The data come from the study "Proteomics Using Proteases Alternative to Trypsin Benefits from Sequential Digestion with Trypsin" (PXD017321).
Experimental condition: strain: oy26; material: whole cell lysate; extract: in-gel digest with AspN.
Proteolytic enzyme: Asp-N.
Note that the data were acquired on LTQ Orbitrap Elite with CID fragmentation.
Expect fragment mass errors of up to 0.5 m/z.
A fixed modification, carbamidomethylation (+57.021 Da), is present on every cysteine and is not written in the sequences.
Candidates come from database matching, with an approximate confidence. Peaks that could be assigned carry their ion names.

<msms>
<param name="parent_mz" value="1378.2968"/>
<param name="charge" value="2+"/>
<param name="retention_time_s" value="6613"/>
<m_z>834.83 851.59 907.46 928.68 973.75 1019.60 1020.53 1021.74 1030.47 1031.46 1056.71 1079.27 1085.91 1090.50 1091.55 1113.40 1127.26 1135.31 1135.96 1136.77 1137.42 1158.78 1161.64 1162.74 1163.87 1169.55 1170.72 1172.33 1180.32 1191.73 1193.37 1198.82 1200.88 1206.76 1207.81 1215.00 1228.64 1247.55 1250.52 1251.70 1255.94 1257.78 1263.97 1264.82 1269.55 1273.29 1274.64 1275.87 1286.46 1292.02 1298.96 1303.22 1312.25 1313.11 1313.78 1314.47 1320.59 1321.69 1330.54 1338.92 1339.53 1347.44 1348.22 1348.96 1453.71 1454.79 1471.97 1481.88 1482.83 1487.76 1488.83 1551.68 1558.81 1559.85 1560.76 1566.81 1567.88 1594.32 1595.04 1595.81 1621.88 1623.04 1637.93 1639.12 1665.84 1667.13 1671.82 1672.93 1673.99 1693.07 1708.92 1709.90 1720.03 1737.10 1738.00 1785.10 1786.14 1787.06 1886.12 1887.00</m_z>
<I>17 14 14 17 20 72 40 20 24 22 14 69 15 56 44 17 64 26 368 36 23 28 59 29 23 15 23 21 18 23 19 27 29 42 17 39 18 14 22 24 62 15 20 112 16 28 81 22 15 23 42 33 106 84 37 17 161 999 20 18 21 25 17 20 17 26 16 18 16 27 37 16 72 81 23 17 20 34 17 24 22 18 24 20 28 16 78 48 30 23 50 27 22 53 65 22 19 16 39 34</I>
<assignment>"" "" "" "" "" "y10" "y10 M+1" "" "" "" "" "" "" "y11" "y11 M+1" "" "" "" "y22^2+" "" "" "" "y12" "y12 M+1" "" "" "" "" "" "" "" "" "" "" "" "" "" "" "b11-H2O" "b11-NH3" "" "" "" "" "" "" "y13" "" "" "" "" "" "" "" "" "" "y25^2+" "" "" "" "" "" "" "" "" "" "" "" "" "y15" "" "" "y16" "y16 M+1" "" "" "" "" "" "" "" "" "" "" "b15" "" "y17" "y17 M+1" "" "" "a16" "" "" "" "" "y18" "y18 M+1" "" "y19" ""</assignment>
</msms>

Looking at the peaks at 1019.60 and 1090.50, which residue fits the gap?
Observed 70.90, residue mass 71.04, matched to alanine (A).

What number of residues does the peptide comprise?
26 residues.

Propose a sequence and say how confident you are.
DLKEVRETIIANVIAAPARPNAIAPL, probability 99%

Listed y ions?
y10, y11, y12, y13, y15, y16, y17, y18, y19, y22 and y25.

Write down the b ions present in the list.
b15.

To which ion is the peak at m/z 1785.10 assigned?
mz=1785.10; ion=y18; description=the last 18 residues (IIANVIAAPARPNAIAPL), charge 1+